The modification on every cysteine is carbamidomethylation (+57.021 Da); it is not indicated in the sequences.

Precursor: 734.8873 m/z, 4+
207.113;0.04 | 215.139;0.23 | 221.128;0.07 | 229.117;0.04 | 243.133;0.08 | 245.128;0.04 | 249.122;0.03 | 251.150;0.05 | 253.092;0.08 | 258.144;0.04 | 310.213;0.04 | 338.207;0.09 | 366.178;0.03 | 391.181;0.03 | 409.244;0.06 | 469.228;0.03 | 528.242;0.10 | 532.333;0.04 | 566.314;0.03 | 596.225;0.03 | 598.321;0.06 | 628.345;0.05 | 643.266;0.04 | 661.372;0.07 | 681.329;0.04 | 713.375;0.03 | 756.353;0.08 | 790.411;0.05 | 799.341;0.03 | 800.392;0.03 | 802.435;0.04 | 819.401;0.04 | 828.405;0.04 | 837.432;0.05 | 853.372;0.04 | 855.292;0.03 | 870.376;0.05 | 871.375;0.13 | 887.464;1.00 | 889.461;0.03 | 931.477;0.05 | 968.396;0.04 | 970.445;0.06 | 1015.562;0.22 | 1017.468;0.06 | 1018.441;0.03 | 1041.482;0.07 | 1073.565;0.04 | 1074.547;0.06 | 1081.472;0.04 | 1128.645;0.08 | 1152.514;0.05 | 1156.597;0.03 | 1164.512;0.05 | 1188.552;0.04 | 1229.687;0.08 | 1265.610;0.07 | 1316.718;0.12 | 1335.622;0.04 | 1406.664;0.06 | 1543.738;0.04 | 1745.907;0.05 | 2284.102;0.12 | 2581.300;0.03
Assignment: ELIALLHDGETAEDLSTLKPEELLMR 90%
Precursor mass error: -0.4 ppm | Precursor neutral mass: 2935.520 Da
Labelled peaks: 532.333 = y4, 661.372 = y5, 790.411 = y6, 887.464 = y7, 1015.562 = y8, 1128.645 = y9, 1229.687 = y10, 1316.718 = y11, 837.432 = y14++, 2284.102 = y20, 2581.300 = y23, 243.133 = b2, 338.207 = b3-H2O, 409.244 = b4-H2O, 1073.565 = b10-H2O, 215.139 = a2, 229.117 = int(DL), 251.150 = int(LH), 253.092 = int(HD), 366.178 = int(LHD), 469.228 = int(PEEL)

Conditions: Material from Schistosoma mansoni was analysed. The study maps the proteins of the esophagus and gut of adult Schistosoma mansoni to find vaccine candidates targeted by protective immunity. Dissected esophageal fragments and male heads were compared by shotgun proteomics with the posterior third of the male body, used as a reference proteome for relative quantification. Sample details: material: male posterior third (back end); time: adult, 45 days after mouse infection; sex: male. The digesting enzyme was trypsin.